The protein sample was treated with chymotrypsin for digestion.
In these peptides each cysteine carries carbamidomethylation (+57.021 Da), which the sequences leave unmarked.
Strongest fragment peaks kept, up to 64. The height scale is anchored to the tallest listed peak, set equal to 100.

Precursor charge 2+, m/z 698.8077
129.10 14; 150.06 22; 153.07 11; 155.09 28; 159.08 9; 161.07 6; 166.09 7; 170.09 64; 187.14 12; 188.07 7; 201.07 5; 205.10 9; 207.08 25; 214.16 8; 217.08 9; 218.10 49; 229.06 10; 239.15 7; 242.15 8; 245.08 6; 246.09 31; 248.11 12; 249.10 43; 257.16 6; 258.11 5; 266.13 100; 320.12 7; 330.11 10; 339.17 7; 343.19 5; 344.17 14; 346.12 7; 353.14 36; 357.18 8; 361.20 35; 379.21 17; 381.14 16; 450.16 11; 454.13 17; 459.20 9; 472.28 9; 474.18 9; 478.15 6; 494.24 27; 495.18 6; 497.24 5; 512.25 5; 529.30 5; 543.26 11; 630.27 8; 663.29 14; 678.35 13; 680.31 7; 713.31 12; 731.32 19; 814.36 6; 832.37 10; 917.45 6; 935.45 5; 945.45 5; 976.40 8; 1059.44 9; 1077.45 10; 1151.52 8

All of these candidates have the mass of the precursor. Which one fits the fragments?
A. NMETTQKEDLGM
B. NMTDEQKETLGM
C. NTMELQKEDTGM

Answer: B (NMTDEQKETLGM). For the b and y ions, the match counts are 5 for A, 8 for B and 2 for C.

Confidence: 99%
Marked peaks: 150.06 -> y1 | 207.08 -> y2 | 218.10 -> a2 | 229.06 -> b2-17 | 246.09 -> b2 | 330.11 -> b3-17 | 346.12 -> int. TDE | 472.28 -> int. KETL | 474.18 -> int. TDEQ | 678.35 -> y6 | 917.45 -> y8-18 | 935.45 -> y8 | 976.40 -> b8 | 1059.44 -> b9-18 | 1077.45 -> b9 | 1151.52 -> y10